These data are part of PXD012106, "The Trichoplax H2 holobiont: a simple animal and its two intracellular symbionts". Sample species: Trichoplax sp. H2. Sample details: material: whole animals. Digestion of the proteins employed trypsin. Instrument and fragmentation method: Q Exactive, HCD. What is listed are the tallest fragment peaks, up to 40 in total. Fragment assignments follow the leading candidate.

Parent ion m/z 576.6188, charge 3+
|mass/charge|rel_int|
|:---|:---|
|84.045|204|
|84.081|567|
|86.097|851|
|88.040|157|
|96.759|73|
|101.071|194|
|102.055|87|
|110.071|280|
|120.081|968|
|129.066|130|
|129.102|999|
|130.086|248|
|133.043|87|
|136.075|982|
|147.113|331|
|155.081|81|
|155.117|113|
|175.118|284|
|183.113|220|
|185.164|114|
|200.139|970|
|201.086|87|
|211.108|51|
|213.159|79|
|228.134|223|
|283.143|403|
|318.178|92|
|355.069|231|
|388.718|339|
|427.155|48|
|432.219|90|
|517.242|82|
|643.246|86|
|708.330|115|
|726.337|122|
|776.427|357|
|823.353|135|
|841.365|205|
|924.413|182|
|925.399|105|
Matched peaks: y1-H2O (129.102), imm. Y (136.075), imm. F (120.081), imm. L/I (86.097), imm. K-NH3 (84.081), y7 (776.427), y7++ (388.718), y1 (147.113), imm. H (110.071), y1-NH3 (130.086), imm. Q-NH3 (84.045), imm. Q (101.071), imm. D (88.040), b6-H2O (643.246), internal-PGYQA (517.242), internal-PG (155.081), b4 (427.155)
First choice: SSHDSFKYPGYQAIK
Match confidence: 0.60
Measured neutral mass: 1726.835 Da
Probable second peptide in the scan: NLTDFENNGK, charge 2, m/z 576.27; its peaks: b2 (228.134), y3 (318.178), y4 (432.219), y6 (708.330), y7 (823.353)